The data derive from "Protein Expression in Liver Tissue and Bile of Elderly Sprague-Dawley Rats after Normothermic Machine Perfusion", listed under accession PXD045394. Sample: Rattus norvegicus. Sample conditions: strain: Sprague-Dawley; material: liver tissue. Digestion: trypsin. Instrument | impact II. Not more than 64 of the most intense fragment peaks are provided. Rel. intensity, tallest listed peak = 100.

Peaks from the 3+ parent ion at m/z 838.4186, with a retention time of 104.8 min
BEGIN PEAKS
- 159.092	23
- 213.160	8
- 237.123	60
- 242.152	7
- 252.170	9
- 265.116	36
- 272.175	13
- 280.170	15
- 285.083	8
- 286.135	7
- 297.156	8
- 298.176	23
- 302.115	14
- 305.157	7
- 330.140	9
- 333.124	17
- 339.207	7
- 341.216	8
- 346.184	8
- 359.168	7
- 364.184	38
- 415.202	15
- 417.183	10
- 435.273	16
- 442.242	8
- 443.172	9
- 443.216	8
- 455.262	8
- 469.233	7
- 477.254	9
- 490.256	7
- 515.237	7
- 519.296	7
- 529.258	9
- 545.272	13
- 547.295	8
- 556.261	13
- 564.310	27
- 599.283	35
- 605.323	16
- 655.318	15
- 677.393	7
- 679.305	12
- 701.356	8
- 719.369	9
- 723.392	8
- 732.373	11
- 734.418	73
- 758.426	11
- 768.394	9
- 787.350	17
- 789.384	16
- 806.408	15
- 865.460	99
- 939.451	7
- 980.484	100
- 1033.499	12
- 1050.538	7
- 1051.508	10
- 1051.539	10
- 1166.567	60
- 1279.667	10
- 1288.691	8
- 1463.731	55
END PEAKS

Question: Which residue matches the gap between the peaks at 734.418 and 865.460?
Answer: Observed difference: 131.042. Matching residue: methionine (M). Residue mass: 131.040.

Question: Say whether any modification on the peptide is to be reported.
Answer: Modifications to report: none.

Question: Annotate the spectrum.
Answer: 980.484: y8, 865.460: y7, 734.418: y6, 1166.567: y9, 237.123: a2, 1463.731: y12, 364.184: b3, 265.116: b2, 599.283: int PSIWD, 564.310: y4, 159.092: imm(W), 298.176: int LPS, 333.124: int NSM, 435.273: y3, 605.323: b5, 789.384: b7-NH3, 806.408: b7, 302.115: int WD, 1033.499: b9-NH3, 732.373: y12²⁺, 1279.667: y10, 330.140: int QNS, 719.369: b6, 213.160: int VL, 455.262: int VLQN, 547.295: y4-NH3, 701.356: b6-H2O, 341.216: int VLQ, 339.207: y5²⁺, 677.393: y5, 305.157: y2-NH3, 1050.538: b9

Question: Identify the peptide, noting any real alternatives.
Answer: TYVLQNSMLPSIWDMGLELFR, 99%

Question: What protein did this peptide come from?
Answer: Cullin-4B (Cul4b, A6JMK5), residues 371 to 391 (other genes whose proteins hold it: 1).

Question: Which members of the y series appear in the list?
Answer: y3, y4, y5, y6, y7, y8, y9, y10 and y12.

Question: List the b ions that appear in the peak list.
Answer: b2, b3, b5, b6, b7 and b9.

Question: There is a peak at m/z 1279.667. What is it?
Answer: The peak at m/z 1279.667 belongs to y10, i.e. the last 10 residues (IWDMGLELFR), charge 1+.